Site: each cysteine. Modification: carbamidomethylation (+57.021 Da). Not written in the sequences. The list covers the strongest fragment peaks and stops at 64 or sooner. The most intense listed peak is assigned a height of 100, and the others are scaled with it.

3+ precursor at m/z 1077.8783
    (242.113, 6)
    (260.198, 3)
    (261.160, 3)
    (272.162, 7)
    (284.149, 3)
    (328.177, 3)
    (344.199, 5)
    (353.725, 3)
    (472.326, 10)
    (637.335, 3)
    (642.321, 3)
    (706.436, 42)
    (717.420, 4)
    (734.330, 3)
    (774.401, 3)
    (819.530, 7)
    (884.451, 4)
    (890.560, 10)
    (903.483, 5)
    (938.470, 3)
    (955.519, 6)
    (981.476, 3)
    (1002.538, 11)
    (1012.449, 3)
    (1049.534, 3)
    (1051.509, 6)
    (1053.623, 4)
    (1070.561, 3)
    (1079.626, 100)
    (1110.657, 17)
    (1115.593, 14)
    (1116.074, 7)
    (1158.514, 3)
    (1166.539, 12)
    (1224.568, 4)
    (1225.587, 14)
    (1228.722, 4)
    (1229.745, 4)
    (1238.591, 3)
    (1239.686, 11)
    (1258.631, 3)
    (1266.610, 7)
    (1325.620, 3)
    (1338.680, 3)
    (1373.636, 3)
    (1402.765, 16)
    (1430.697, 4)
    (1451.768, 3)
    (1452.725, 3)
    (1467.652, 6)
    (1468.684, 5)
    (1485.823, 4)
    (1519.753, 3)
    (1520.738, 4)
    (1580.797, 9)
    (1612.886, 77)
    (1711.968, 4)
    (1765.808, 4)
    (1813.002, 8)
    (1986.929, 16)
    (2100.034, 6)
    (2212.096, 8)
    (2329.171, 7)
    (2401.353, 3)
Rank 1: TAVIDHHNYDVSDLGQHTLIVADTENLLK
Reliability: very likely
Intensity explained: 18%; Cleavages seen: 12 of 28
Identified fragments:
260.198: y2
717.420: y6
903.483: y8
1002.538: y9
1228.722: y11
272.162: b3
637.335: b6
774.401: b7
1051.509: b9
1166.539: b10
1467.652: b13
734.330: b13^2
1765.808: b16
2329.171: b21
1986.929: b18-17
2212.096: b20-18

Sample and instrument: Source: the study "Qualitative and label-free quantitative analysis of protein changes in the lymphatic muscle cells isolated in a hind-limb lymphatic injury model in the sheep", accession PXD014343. The analysed material came from Ovis aries. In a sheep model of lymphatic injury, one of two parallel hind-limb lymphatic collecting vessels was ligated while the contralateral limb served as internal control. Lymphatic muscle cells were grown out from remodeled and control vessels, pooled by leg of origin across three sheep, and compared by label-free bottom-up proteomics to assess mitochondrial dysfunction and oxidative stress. Sample details: material: primary lymphatic muscle cells (cultured); medium: DMEM high glucose with 10% fetal bovine serum; pooling: cells pooled from three sheep by leg of origin. Protease: trypsin. Instrument: Q Exactive.